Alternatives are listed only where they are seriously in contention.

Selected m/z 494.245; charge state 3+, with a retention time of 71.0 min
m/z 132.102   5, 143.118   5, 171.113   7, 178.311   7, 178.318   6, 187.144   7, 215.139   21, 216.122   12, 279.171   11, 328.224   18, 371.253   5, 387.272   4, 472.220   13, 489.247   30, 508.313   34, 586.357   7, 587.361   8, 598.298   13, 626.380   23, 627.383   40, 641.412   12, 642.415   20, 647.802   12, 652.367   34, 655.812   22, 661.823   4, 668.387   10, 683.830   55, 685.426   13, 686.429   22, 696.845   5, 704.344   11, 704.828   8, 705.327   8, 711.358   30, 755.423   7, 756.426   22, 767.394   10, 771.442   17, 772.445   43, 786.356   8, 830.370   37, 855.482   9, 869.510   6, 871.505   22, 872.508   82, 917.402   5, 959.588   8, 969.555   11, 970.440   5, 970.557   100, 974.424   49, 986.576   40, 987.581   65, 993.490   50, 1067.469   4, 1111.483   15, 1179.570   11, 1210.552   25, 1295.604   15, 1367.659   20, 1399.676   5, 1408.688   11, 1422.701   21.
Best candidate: GLDWEPDSGHVRL
Certainty: firm, 99%
Not ruled out: none found
Mods: none; Molecular formula: C65H97N19O21; Share of listed intensity explained: 39%; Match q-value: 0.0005; Species: Homo sapiens
Fragment assignments:
683.83 c12++
993.49 z9+
974.42 c9+
830.37 c7+
508.31 z4+
652.37 z6+
489.25 c4+
1210.55 c11+
655.81 y11++
1111.48 c10+
1295.60 z11+H+
472.22 b4+
598.30 y10++
647.80 z11++
1179.57 z10+
704.34 z12++
1408.69 z12+H+
767.39 z7+
668.39 y6+
171.11 b2+
371.25 z3+
132.10 y1+
917.40 c8+
143.12 a2+
387.27 y3+

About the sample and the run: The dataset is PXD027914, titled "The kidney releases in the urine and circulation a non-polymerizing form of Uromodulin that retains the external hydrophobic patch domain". The sample was taken from Homo sapiens. Recorded for this sample: method: Orbitrap Fusion Lumos, chymotrypsin digest, EThcD. Digestion protease: chymotrypsin. Peptides were fragmented with EThcD.